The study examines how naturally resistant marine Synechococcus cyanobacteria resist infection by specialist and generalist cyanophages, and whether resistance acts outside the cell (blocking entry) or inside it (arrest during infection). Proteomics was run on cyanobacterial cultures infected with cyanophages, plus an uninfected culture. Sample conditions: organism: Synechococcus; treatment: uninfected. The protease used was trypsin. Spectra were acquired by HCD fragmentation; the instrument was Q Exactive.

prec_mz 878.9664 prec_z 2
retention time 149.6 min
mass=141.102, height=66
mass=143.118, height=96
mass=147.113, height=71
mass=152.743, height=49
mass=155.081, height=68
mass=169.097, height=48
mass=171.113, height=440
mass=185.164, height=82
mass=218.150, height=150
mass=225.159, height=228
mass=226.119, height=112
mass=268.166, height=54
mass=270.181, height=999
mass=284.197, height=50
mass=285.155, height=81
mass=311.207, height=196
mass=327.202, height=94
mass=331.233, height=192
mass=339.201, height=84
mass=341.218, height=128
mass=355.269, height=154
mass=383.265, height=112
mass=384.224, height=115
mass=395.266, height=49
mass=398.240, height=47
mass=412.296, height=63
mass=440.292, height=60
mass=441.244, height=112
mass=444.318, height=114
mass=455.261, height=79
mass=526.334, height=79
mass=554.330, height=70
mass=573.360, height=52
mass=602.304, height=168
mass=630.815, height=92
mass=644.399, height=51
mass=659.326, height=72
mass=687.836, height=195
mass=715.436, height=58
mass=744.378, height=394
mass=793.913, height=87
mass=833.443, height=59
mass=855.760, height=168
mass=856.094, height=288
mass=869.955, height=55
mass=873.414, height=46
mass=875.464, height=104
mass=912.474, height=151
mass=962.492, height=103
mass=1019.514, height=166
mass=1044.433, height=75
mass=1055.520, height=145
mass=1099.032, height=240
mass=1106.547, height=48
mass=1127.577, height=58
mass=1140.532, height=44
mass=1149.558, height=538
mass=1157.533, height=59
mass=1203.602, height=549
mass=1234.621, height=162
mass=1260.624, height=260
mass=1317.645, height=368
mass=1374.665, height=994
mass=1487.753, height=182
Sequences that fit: {"VAVIGGGPSGSC(+57.02)AAEILAK": 0.99}
Modifications: carbamidomethylation on C12; Molecular formula: C75H129N21O25S; Calculated mass: 1755.9189 Da; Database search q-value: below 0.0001; Precursor neutral mass: 1755.918 Da; Stretches of unproven order: V1-A2
Fragment annotation: a2 (143.118), y1 (147.113), GP internal (155.081), b2 (171.113), y2 (218.150), b3 (270.181), AVI internal (284.197), IGGG internal (285.155), VIGG internal (327.202), y3 (331.233), AVIG internal (341.218), a4 (355.269), b4 (383.265), y4 (444.318), a7 (526.334), b7 (554.330), y5 (573.360), y12++ (602.304), y13++ (630.815), y6 (644.399), y14++ (659.326), y15++ (687.836), y7 (715.436), y16++ (744.378), y17++ (793.913), precursor-H2O++ (869.955), y8 (875.464), y9 (962.492), y10 (1019.514), y11 (1106.547), y12 (1203.602), y13 (1260.624), y14 (1317.645), y15 (1374.665), y16 (1487.753)